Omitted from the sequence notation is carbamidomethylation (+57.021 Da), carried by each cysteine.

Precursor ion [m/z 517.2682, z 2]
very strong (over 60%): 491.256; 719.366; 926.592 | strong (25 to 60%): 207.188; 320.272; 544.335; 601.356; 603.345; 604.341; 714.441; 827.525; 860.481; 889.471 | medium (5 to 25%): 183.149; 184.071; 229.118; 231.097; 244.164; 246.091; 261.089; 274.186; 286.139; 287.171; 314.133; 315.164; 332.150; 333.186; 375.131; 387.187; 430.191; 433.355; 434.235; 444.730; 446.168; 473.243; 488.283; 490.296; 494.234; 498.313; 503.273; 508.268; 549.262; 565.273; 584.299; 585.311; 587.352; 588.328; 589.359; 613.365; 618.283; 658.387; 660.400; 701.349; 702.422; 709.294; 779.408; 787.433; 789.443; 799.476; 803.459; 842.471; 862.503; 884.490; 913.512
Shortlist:
* (+43.01)-TGIDLGTTGR [0.99]
Calculated monoisotopic mass: 1032.5200 Da
Explained intensity: 31%
Bonds covered: 6 of 9
Taxon: Homo sapiens
Ions assigned: 333.186 y(3) +TGR | 434.235 y(4) +T | 491.256 y(5) +G | 604.341 y(6) +L | 719.366 y(7) +D | 889.471 y(9) +GI | 315.164 b(3) +(+43.01)-TGI | 430.191 b(4) +D | 701.349 b(7) +LGT | 473.243 y(5)-H2O | 184.071 b(2)-H2O | 287.171 a(3) | 286.139 int GID | 387.187 int DLGT

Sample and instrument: Source species: Homo sapiens. The peptides come from proteins digested with trypsin. The method of fragmentation was HCD.